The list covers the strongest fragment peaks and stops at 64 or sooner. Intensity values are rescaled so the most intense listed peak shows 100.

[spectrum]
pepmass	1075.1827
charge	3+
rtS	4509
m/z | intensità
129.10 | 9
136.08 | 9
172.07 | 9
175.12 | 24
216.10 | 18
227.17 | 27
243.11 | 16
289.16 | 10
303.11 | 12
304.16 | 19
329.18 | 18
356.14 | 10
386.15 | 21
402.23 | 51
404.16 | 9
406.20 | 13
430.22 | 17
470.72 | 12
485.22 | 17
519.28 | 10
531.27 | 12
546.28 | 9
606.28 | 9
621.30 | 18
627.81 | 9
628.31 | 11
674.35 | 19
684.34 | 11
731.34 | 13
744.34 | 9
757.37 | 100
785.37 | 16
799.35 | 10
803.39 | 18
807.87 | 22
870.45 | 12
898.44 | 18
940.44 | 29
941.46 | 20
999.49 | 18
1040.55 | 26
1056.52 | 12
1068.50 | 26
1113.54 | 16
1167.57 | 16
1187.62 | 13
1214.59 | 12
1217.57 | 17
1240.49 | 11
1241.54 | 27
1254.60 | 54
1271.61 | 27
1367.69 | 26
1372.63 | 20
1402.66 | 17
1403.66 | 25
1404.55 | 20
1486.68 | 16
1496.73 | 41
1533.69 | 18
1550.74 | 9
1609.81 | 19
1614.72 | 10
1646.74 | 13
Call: C[+57.0215]LRPEELTNQMNQIEISVQHEQLEER (0.99)
Mods: carbamidomethylation on C1 | Bonds covered: 20 of 25 | Source protein: Histone acetyltransferase type B catalytic subunit (Hat1, Q8BY71) | Residues: 373-398 | Species: Mus musculus
What each peak is: y1 175.12, y2 304.16, y4 546.28, y5 674.35, y6 803.39, y7 940.44, y7^2 470.72, y8 1068.50, y9 1167.57, y10 1254.60, y10^2 627.81, y11 1367.69, y11^2 684.34, y12 1496.73, y13 1609.81, b3 430.22, b6 785.37, b7 898.44, b8 999.49, b9 1113.54, b10^2 621.30, b11 1372.63, b12 1486.68, b13 1614.72, b13^2 807.87, b13-17^2 799.35, a3 402.23, a6 757.37, int(TN) 216.10, int(NQ) 243.11, int(LTN) 329.18, int(PEE) 356.14, y10^2 iso1 628.31

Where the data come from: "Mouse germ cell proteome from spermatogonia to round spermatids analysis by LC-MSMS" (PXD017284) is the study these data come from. The origin of the sample is Mus musculus. Recorded for this sample: material: male germ cells; fraction: fraction 2. The protease here was trypsin. Precursors were fragmented using HCD; instrument: Q Exactive HF.